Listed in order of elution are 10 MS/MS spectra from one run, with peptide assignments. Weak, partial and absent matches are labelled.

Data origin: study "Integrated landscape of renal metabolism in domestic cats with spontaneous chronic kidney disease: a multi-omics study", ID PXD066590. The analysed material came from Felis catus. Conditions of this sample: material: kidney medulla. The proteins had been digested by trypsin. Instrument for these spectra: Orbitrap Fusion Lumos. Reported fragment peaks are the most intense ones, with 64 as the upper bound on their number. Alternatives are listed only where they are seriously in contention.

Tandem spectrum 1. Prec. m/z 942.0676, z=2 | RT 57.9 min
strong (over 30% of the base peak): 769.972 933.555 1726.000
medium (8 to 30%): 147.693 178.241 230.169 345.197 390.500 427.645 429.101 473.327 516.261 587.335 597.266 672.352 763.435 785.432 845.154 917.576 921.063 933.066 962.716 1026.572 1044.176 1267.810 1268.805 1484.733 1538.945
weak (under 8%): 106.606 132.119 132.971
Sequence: (tmt)-DGNVGLIQLNRPK(tmt) isolated at M+1
Estimated confidence: 99%
Marked peaks: {"473.33": "y2", "1267.81": "y9", "345.20": "b1", "516.26": "b3", "672.35": "b5", "785.43": "b6", "1026.57": "b8", "933.07": "p-NH3++", "230.17": "tag ion", "1268.81": "y9 13C"}

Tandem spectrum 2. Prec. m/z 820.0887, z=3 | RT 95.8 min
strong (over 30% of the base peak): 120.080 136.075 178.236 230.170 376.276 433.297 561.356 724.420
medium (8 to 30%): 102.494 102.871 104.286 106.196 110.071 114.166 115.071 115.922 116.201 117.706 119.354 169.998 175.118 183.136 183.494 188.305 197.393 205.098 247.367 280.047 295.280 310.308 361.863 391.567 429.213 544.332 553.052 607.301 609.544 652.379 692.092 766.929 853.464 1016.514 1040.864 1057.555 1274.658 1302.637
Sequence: FGVQVDRVDQSAVGFEYQGK(tmt)
Estimated confidence: 90%
Marked peaks: {"376.28": "y1", "433.30": "y2", "561.36": "y3", "724.42": "y4", "853.46": "y5", "1057.56": "y7", "205.10": "b2", "1016.51": "b9", "1302.64": "b12", "544.33": "y3-NH3", "607.30": "b11-H2O++", "1274.66": "a12", "120.08": "imm. F", "136.08": "imm. Y", "230.17": "tag ion"}

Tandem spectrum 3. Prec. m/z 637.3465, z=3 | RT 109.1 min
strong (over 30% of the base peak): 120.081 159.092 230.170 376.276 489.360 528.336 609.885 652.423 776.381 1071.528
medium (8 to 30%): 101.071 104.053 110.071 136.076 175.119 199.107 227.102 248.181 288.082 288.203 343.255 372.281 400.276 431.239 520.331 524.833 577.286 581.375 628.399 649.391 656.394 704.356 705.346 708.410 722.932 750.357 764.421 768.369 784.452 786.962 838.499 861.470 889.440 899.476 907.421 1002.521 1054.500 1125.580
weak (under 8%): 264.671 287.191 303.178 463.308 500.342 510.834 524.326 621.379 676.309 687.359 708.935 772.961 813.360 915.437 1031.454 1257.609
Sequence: (tmt)-GLQQQN(deam)GDWYLK(tmt) isolated at M+1
Estimated confidence: 90%
Marked peaks: {"376.28": "y1", "489.36": "y2", "652.42": "y3", "838.50": "y4", "1125.58": "y7", "287.19": "b1", "400.28": "b2", "528.34": "b3", "656.39": "b4", "784.45": "b5", "899.48": "b6", "1071.53": "b8", "1257.61": "b9", "1054.50": "b8-NH3", "372.28": "a2", "500.34": "a3", "628.40": "a4", "288.08": "N(deam)GD internal", "101.07": "imm. Q", "136.08": "imm. Y", "159.09": "imm. W", "230.17": "tag ion"}

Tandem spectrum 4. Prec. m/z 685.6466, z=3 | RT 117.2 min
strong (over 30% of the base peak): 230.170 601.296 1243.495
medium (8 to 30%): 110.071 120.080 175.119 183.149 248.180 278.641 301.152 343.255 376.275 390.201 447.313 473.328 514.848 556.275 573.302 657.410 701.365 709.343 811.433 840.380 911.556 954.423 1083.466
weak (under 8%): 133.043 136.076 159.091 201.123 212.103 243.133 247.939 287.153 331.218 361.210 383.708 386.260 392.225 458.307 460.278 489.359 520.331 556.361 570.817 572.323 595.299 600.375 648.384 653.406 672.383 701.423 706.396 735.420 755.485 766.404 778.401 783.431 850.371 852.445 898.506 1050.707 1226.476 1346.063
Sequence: (tmt)-C(cam)PNPIC(cam)ENMNFSWR isolated at M+1
Estimated confidence: 99%
Marked peaks: {"175.12": "y1", "595.30": "y4", "709.34": "y5", "840.38": "y6", "954.42": "y7", "1083.47": "y8", "1243.50": "y9", "390.20": "b1", "601.30": "b3", "811.43": "b5", "1226.48": "y9-NH3", "573.30": "a3", "120.08": "imm. F", "133.04": "imm. C(cam)", "159.09": "imm. W", "230.17": "tag ion"}

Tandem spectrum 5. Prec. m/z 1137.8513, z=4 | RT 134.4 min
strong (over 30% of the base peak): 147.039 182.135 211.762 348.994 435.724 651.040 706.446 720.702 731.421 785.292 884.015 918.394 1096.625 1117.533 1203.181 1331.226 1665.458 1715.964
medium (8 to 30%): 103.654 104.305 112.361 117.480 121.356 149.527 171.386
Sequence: (tmt)-IQLHVYK(tmt)APEEPSIQVNPLGISVNSEEPEEVATC(cam)VGR isolated at M+1
Estimated confidence: 60%
Marked peaks: {"1117.53": "y10", "706.45": "b8++", "884.02": "b11++", "651.04": "b13+++", "1096.63": "b15++", "731.42": "b15+++", "1203.18": "b17++"}

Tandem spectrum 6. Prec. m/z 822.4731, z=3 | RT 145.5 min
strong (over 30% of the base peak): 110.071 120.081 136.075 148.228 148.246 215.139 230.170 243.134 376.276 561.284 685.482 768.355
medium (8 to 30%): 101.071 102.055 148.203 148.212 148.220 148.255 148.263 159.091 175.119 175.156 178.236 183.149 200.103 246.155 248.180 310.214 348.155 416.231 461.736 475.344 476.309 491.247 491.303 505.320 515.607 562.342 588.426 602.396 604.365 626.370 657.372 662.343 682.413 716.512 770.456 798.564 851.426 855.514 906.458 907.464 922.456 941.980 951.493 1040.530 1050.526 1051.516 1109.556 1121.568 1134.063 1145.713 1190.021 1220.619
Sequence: (tmt)-FVQSC(cam)AQAVVPSYIPLVK(tmt) isolated at M+1
Estimated confidence: 99%
Marked peaks: {"376.28": "y1", "475.34": "y2", "588.43": "y3", "685.48": "y4", "798.56": "y5", "1145.71": "y8", "476.31": "b2", "604.37": "b3", "851.43": "b5", "922.46": "b6", "1050.53": "b7", "1121.57": "b8", "1220.62": "b9", "310.21": "PLV internal", "348.16": "PSY internal", "101.07": "imm. Q", "120.08": "imm. F", "136.08": "imm. Y", "230.17": "tag ion"}

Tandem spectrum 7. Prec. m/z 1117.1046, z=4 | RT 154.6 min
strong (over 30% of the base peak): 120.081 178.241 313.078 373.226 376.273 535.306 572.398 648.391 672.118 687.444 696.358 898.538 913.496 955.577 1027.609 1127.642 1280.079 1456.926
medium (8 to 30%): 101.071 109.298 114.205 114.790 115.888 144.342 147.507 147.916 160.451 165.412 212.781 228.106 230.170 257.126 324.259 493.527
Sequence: (tmt)-SAFLPPLPSSVQNLAHPPEVVLTDFQTLDGSQYNPVK(tmt) isolated at M+1
Estimated confidence: 55%
Marked peaks: {"376.27": "y1", "572.40": "y3", "535.31": "b3", "648.39": "b4", "955.58": "b7", "101.07": "imm. Q", "120.08": "imm. F", "230.17": "tag ion"}

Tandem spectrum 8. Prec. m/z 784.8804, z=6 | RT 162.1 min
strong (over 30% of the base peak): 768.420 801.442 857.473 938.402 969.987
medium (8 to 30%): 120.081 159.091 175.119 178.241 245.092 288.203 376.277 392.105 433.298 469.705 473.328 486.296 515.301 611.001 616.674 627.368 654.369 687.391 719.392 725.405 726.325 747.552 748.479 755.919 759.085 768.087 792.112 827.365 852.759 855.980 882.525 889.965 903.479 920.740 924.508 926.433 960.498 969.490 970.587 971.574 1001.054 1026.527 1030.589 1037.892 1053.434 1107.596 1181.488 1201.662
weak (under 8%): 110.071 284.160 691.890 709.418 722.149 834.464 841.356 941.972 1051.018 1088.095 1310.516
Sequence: (tmt)-K(tmt)FPSSTFEQISHLVNEVVSLTEAC(cam)C(cam)AEGADPDC(cam)YDLR isolated at M+1
Estimated confidence: 95%
Marked peaks: {"175.12": "y1", "288.20": "y2", "726.33": "y5", "841.36": "y6", "938.40": "y7", "469.71": "y7++", "1053.43": "y8", "1181.49": "y10", "627.37": "b7++", "691.89": "b8++", "755.92": "b9++", "855.98": "b11++", "924.51": "b12++", "616.67": "b12+++", "654.37": "b13+++", "1030.59": "b14++", "687.39": "b14+++", "725.41": "b15+++", "768.42": "b16+++", "1201.66": "b17++", "801.44": "b17+++", "834.46": "b18+++", "392.11": "AC(cam)C(cam) internal", "110.07": "imm. H", "120.08": "imm. F"}

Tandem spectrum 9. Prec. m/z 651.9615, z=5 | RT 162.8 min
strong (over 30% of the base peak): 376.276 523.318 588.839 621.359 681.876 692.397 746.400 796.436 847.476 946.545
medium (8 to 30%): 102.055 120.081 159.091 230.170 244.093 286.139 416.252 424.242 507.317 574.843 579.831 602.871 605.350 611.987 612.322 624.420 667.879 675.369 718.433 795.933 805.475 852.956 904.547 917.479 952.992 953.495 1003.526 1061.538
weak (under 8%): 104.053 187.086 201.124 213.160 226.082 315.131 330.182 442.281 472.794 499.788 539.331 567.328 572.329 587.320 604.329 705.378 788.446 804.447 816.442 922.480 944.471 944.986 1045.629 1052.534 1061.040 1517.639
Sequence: (tmt)-K(tmt)EDITMWEVNEAFSLVVLANMK(tmt) isolated at M+1
Estimated confidence: 99%
Marked peaks: {"376.28": "y1", "507.32": "y2", "621.36": "y3", "692.40": "y4", "805.48": "y5", "904.55": "y6", "416.25": "b3++", "472.79": "b4++", "1045.63": "b5", "523.32": "b5++", "588.84": "b6++", "681.88": "b7++", "746.40": "b8++", "795.93": "b9++", "852.96": "b10++", "917.48": "b11++", "952.99": "b12++", "604.33": "y3-NH3", "675.37": "y4-NH3", "579.83": "b6-H2O++", "1061.04": "b14-H2O++", "1061.54": "b14-NH3++", "201.12": "SL internal", "213.16": "LV internal", "226.08": "NE-H2O internal", "244.09": "NE internal", "315.13": "NEA internal", "102.06": "imm. E", "104.05": "imm. M", "120.08": "imm. F", "159.09": "imm. W", "230.17": "tag ion", "796.44": "b9++ 13C", "953.50": "b12++ 13C"}

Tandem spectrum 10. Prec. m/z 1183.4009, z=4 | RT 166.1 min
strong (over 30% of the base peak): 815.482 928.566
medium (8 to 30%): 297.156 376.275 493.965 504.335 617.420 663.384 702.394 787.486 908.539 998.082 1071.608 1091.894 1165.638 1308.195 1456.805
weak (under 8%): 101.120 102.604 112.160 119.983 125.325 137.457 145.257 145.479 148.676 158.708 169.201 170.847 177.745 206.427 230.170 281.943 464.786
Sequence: (tmt)-GSSLAGLLPAQTSLEYALLDAVTQEEK(tmt)DSLVYQYLQK(tmt) isolated at M+1
Estimated confidence: 90%
Marked peaks: {"376.28": "y1", "504.34": "y2", "617.42": "y3", "908.54": "y5", "1071.61": "y6", "1165.64": "y15++", "1308.20": "y18++", "1456.81": "y21++", "702.39": "b6", "815.48": "b7", "928.57": "b8", "787.49": "a7", "297.16": "PAQ internal", "230.17": "tag ion"}